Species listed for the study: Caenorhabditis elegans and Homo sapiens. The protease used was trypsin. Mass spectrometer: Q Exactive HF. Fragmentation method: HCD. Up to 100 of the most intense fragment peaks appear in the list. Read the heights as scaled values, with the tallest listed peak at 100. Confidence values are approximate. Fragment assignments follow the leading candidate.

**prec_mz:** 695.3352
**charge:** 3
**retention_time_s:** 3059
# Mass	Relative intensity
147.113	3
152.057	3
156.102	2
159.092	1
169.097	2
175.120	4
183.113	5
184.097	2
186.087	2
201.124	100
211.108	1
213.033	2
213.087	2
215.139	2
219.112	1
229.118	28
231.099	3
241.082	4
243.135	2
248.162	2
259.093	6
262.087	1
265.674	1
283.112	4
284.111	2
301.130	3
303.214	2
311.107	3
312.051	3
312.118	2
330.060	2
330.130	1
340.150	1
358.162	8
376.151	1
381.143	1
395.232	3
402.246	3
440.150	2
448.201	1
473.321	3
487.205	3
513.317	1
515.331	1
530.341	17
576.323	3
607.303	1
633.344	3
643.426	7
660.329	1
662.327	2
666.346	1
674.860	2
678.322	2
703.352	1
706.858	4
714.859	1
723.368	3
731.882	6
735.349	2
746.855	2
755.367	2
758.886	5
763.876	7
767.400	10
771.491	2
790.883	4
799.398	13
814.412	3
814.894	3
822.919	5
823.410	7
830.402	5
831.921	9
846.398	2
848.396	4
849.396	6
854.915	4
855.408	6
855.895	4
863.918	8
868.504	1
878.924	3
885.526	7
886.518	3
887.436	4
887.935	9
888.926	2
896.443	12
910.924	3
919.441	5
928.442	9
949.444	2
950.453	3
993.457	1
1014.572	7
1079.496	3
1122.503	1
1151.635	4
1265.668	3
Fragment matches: 147.113 (y1), 303.214 (y2), 473.321 (y4), 530.341 (y5), 265.674 (y5 2+), 643.426 (y6), 771.491 (y7), 885.526 (y8), 1014.572 (y9), 1151.635 (y10), 576.323 (y10 2+), 1265.668 (y11), 633.344 (y11 2+), 706.858 (y12 2+), 763.876 (y13 2+), 799.398 (y14 2+), 863.918 (y15 2+), 928.442 (y16 2+), 229.118 (b2), 358.162 (b3), 487.205 (b4), 513.317 (y5-NH3), 868.504 (y8-NH3), 674.860 (y12-CH4SO 2+), 731.882 (y13-CH4SO 2+), 755.367 (y13-NH3 2+), 767.400 (y14-CH4SO 2+), 790.883 (y14-NH3 2+), 831.921 (y15-CH4SO 2+), 854.915 (y15-H2O 2+), 855.408 (y15-NH3 2+), 896.443 (y16-CH4SO 2+), 919.441 (y16-H2O 2+), 211.108 (b2-H2O), 340.150 (b3-H2O), 201.124 (a2), 186.087 (int(AN)), 215.139 (int(LE-CO)), 231.099 (int(EE-CO)), 241.082 (int(EE-H2O)), 243.135 (int(LE)), 259.093 (int(EE)), 262.087 (int(NM(ox))), 312.118 (int(EEA-H2O)), 330.130 (int(EEA))
Plausible peptides:
- DLEEANM(ox)NHENQLGGLRK, confident
Elemental formula: C84H138N28O32S; Monoisotopic mass: 2082.9753 Da; Error: +4.1 ppm; Matched intensity: 69%; Backbone bonds with an ion: 15 of 17; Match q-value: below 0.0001; Observed mass: 2082.984 Da; Order not fixed by the main ion series: D1-L2, G15-L16